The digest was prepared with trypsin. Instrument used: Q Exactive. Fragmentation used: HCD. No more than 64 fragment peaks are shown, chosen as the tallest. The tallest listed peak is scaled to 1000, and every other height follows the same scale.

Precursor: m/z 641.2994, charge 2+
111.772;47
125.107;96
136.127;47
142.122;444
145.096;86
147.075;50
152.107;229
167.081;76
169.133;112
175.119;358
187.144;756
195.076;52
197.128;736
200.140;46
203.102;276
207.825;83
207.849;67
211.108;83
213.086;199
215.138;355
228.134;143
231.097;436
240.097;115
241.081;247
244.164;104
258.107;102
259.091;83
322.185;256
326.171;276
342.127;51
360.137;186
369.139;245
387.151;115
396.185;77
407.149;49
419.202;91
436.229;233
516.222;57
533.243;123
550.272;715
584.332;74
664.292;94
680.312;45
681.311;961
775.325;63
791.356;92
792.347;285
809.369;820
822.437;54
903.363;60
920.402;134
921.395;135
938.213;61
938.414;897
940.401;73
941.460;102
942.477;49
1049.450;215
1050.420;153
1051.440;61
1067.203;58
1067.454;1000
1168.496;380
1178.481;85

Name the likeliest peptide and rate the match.
LTEEQMNNFR (0.99)

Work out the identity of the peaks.
175.12 is y1; 187.14 is a2; 197.13 is b2-H2O; 203.10 is int TE-CO; 213.09 is int TE-H2O; 215.14 is b2; 231.10 is int TE; 240.10 is int EQ-H2O; 241.08 is int EE-H2O; 258.11 is int EQ; 259.09 is int EE; 322.19 is y2; 326.17 is b3-H2O; 342.13 is int TEE-H2O; 360.14 is int TEE; 369.14 is int EEQ-H2O; 387.15 is int EEQ; 419.20 is y3-NH3; 436.23 is y3; 533.24 is y4-NH3; 550.27 is y4; 664.29 is y5-NH3; 681.31 is y5; 792.35 is y6-NH3; 809.37 is y6; 920.40 is y7-H2O; 938.41 is y7; 1049.45 is y8-H2O; 1050.42 is y8-NH3; 1067.45 is y8; 1168.50 is y9

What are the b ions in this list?
b2.

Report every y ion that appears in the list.
y1, y2, y3, y4, y5, y6, y7, y8 and y9.